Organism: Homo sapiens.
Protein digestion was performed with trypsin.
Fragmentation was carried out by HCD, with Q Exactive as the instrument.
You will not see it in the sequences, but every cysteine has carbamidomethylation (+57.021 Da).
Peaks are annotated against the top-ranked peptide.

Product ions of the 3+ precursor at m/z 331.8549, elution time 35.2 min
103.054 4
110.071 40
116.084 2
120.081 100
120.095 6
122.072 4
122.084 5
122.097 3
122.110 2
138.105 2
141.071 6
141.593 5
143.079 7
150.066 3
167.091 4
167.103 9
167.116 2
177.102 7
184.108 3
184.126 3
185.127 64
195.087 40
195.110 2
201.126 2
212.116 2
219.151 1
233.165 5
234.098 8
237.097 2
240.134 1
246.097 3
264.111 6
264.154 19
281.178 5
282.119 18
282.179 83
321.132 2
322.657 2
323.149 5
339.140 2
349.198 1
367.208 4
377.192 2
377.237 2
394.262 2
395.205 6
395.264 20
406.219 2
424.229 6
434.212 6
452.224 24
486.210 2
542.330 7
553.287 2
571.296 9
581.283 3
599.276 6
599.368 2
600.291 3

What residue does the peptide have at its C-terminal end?
The residue is arginine (R).

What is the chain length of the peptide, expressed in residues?
The peptide is 9 residues long.

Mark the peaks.
y1 +R[Label:13C(6)15N(4)] (185.127) | y2 +P (282.179) | y2^2 (141.593) | y3 +L (395.264) | y4 +F (542.330) | b2 +HG (195.087) | b3 +S (282.119) | b4 +L (395.205) | b5 +G (452.224) | y1-18 (167.116) | b3-18 (264.111) | b4-18 (377.192) | b5-18 (434.212) | b6-18 (581.283) | a2 (167.091) | a4 (367.208) | a5 (424.229) | Imm-H (110.071) | Imm-F (120.081)

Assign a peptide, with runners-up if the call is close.
HGSLGFLPR[Label:13C(6)15N(4)]
Reliability: 99%

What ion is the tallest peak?
For m/z 120.081, the assignment is Imm-F: the immonium ion of phenylalanine.

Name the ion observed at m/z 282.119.
The ion at m/z 282.119 is b3, corresponding to the first 3 residues (HGS), charge 1+.